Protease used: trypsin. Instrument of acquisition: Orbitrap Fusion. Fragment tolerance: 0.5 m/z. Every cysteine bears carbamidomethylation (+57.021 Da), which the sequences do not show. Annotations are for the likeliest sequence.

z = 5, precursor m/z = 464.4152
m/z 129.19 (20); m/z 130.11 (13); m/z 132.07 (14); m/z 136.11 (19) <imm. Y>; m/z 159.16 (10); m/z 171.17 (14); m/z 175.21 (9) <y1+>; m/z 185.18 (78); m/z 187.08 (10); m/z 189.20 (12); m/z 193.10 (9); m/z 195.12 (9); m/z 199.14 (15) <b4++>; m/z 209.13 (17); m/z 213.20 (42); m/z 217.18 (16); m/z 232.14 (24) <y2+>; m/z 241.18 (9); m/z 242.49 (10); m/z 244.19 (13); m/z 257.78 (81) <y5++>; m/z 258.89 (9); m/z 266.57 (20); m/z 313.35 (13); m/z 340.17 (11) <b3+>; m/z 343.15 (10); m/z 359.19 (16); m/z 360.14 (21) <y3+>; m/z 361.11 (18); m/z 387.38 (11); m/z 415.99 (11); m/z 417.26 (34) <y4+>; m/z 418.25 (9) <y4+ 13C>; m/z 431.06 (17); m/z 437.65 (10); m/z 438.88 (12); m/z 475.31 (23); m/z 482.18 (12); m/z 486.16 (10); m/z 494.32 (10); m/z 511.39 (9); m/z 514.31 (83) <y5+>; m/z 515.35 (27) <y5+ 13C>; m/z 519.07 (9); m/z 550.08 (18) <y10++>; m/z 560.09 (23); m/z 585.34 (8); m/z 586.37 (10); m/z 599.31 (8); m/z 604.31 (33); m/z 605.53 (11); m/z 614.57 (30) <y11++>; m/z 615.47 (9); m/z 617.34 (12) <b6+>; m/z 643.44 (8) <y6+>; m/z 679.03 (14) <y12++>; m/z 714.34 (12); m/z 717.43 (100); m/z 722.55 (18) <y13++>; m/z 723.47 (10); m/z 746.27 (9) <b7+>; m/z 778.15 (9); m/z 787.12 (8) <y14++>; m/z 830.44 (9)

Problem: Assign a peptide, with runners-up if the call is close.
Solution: MAHGYGEESEEERGLEPGKGR
Posterior probability: 0.99

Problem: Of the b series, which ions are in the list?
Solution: b3, b4, b6 and b7.

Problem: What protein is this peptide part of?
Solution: Secretogranin-1 (CHGB, P05060), residues 397 to 417.

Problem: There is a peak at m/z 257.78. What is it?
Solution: m/z 257.78 is assigned as y5++, that is, the last 5 residues (PGKGR), charge 2+.

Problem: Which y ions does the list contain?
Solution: y1, y2, y3, y4, y5, y6, y10, y11, y12, y13 and y14.